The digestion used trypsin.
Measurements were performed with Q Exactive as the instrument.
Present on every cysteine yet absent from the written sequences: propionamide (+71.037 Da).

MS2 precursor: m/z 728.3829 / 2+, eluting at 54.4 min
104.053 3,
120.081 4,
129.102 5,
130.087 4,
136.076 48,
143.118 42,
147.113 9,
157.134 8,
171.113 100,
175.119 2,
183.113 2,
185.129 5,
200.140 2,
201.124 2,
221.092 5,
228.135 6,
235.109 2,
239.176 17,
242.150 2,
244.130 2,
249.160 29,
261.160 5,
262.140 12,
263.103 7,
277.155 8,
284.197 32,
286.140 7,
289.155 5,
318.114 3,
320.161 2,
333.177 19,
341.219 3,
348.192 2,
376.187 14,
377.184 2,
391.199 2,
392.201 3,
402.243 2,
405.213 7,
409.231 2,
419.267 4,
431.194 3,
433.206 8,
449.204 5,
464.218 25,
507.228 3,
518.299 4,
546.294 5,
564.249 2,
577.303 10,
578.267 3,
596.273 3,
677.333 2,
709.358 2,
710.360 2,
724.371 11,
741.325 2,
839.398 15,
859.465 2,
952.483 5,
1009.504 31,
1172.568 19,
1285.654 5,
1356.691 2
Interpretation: VALYGIDFLMADK
ID confidence: confident, 99%
Molecular formula: C68H106N14O19S
Bond coverage: 12 of 12
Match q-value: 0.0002
Order not shown by the fragments: none
Peak labels:
| m/z | ion |
|---|---|
| 171.113 | b2 |
| 136.076 | immonium Y |
| 143.118 | a2 |
| 284.197 | b3 |
| 1009.504 | y9 |
| 249.160 | internal LY-CO |
| 464.218 | y4 |
| 333.177 | y3 |
| 1172.568 | y10 |
| 839.398 | y7 |
| 376.187 | internal IDF |
| 262.140 | y2 |
| 724.371 | y6 |
| 577.303 | y5 |
| 147.113 | y1 |
| 277.155 | internal LY |
| 433.206 | internal GIDF |
| 157.134 | internal AL-CO |
| 405.213 | internal ALYG |
| 263.103 | internal DF |
| 286.140 | internal GID |
| 129.102 | y1-H2O |
| 261.160 | internal FL |
| 952.483 | y8 |
| 185.129 | internal AL |
| 449.204 | internal YGID |
| 221.092 | internal YG |
| 1285.654 | y11 |
| 120.081 | immonium F |
| 130.087 | y1-NH3 |
| 104.053 | immonium M |
| 507.228 | internal DFLM |
| 318.114 | internal MAD |
| 392.201 | internal FLM |
| 431.194 | internal LMAD |
| 348.192 | internal ALY |
| 235.109 | internal DF-CO |
| 1356.691 | y12 |
| 244.130 | y2-H2O |